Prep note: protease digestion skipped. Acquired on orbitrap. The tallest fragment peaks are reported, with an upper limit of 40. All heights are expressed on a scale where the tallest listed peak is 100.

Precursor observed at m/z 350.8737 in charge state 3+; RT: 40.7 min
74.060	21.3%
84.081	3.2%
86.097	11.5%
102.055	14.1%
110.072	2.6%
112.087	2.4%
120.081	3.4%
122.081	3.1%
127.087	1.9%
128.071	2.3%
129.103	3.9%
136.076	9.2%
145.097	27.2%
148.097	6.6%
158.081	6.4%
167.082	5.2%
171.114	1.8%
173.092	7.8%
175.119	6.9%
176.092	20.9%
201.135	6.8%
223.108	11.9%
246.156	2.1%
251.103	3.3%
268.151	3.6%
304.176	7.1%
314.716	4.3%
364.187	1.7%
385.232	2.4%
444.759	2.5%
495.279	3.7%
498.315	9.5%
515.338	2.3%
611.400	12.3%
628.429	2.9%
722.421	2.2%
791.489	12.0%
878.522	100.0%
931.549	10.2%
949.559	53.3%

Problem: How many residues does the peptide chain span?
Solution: It has 9 residues.

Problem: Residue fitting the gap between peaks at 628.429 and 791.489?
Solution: The gap equals 163.060 and corresponds to tyrosine (Y), which has a residue mass of 163.063.

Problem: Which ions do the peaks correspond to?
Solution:
ion	m/z
a1	74.060
Imm-L/I	86.097
Imm-R-NH3	112.087
Imm-Y	136.076
a2	145.097
b2	173.092
y1	175.119
int(SY-CO)	223.108
y2	246.156
int(SY)	251.103
y5 2+	314.716
int(SYL)	364.187
y3-NH3	385.232
y4-NH3	498.315
y4	515.338
y5-NH3	611.400
y5	628.429
y6	791.489
y7	878.522
y8-H2O	931.549
y8	949.559

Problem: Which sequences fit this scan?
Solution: TASYLIRAR
Probability correct: 99%

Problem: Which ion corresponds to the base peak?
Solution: It is y7 at m/z 878.522: the last 7 residues (SYLIRAR), charge 1+.